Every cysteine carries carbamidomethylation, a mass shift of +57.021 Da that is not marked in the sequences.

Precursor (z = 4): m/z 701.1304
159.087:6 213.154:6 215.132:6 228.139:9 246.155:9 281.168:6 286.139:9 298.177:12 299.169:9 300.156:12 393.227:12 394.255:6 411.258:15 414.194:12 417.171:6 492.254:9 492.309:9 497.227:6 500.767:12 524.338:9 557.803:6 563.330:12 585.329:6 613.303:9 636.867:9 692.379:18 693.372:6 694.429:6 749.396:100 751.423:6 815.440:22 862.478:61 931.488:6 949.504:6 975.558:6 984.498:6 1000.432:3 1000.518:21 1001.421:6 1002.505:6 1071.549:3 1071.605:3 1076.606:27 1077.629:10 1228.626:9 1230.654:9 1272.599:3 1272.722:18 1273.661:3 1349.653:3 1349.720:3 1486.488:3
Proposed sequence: GTGKWTAINALDLGMPVTLIGEAVFAR, 0.90
Monoisotopic mass: 2800.4946 Da; Error: -0.7 ppm; Intensity explained: 69%; Precursor neutral mass: 2800.492 Da
Peaks accounted for:
749.396,y7
862.478,y8
1076.606,y10
815.440,b8
1000.518,b10
692.379,y6
1272.722,y12
411.258,internal PVTL
298.177,internal PVT
300.156,internal ALD
393.227,y3
500.767,b10^2+
563.330,y5
636.867,y12^2+
1228.626,b12
246.155,y2
286.139,internal DLG
299.169,internal AIN
492.254,b10-NH3^2+
613.303,b6-H2O
975.558,y9

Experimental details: Digestion was done with trypsin. The instrument was TripleTOF 6600+.